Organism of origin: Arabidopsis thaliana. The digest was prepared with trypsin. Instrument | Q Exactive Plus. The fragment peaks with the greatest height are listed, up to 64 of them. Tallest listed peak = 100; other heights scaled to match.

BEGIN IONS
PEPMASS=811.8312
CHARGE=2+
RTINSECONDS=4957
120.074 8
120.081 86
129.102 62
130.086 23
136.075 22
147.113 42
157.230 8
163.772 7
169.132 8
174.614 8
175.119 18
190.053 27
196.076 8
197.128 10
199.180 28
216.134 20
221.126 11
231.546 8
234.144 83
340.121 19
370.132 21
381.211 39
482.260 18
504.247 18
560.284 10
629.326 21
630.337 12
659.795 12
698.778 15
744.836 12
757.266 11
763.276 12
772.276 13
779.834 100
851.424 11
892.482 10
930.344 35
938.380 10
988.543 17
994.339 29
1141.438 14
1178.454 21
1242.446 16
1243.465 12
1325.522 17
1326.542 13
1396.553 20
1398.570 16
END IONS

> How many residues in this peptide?
It has 13 residues.

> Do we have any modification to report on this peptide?
Yes, this peptide carries acetylation on the N-terminus and oxidation on M1.

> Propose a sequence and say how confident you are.
(+42.01)-M(+15.99)DTSRDDDFTFSK
Est. probability: 0.90

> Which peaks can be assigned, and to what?
* 147.113 = y1
* 234.144 = y2
* 381.211 = y3
* 482.260 = y4
* 629.326 = y5
* 659.795 = y11++
* 190.053 = b1
* 994.339 = b8
* 1242.446 = b10
* 129.102 = y1-H2O
* 130.086 = y1-NH3
* 216.134 = y2-H2O
* 930.344 = b8-CH4SO
* 1178.454 = b10-CH4SO
* 1325.522 = b11-CH4SO
* 779.834 = precursor-CH4SO++
* 120.081 = imm F

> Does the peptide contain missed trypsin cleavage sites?
n = 1; after R5.